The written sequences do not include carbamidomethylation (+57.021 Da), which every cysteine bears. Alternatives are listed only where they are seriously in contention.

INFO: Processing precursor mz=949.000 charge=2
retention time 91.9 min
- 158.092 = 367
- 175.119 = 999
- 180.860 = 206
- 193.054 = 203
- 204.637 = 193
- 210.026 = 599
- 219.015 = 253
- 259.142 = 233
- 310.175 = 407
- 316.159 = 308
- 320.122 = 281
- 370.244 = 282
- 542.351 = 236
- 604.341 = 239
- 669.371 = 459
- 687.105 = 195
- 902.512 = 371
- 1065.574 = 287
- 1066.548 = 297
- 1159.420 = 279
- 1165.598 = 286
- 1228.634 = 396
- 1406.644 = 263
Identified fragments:
- y1, 175.12
- y6, 604.34
- y9, 902.51
- y10, 1065.57
- y11, 1228.63
- b6, 669.37
- b9, 1066.55
- b10, 1165.60
- y1-NH3, 158.09
- y2-NH3, 259.14
- y3-NH3, 316.16
Top hit: LANVDRYYAVQGTLGTR
Chance of being right: 0.90
Formula: C83H133N25O26 | Calculated monoisotopic mass: 1895.9854 Da | Matched intensity: 56% | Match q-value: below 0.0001 | Precursor neutral mass: 1895.985 Da

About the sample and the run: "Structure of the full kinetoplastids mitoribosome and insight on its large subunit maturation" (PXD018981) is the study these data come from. Species in the dataset: Leishmania tarentolae and Trypanosoma cruzi cruzi. The enzyme used for digestion was trypsin. The mass spectrometer was Q Exactive.